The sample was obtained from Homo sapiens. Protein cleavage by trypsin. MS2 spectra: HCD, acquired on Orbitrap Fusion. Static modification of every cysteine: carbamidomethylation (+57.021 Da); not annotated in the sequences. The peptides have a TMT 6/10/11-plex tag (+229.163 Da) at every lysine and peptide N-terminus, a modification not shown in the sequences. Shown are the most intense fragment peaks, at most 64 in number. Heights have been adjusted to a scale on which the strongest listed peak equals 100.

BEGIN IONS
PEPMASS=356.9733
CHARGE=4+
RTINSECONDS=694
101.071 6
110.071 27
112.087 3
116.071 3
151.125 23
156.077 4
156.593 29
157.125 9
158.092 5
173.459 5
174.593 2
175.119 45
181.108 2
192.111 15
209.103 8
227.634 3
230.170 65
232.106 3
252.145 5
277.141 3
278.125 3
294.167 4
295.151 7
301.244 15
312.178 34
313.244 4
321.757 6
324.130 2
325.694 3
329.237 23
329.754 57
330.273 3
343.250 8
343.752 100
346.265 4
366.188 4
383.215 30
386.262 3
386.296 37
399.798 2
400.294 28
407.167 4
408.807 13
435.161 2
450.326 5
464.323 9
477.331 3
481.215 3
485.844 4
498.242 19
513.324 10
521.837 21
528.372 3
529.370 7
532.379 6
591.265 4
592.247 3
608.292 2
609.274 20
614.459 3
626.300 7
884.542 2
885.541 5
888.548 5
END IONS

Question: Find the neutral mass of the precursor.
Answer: The calculation (m/z − 1.00728) × 4 returns 1423.864 Da.

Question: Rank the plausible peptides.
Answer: VKIQDAHR (firm)

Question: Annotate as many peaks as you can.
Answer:
y1: 175.119
y2: 312.178
y2^2: 156.593
y3: 383.215
y3^2: 192.111
y4: 498.242
y5: 626.300
b1: 329.237
b2^2: 343.752
b3^2: 400.294
b4^2: 464.323
b5^2: 521.837
y1-17: 158.092
y2-18: 294.167
y2-17: 295.151
y3-17: 366.188
y4-17: 481.215
y5-18: 608.292
y5-17: 609.274
b5-17^2: 513.324
a1: 301.244
internal AH-28: 181.108
internal AH: 209.103
internal DAH: 324.130
imm. Q: 101.071
imm. H: 110.071
imm. R-17: 112.087
intact tag: 230.170

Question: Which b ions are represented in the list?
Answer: b1, b2, b3, b4 and b5.

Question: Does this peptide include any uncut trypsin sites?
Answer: It contains 1, located after K2.

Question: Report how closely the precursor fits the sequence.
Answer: The computed m/z is 356.9739; the error is therefore -1.7 ppm.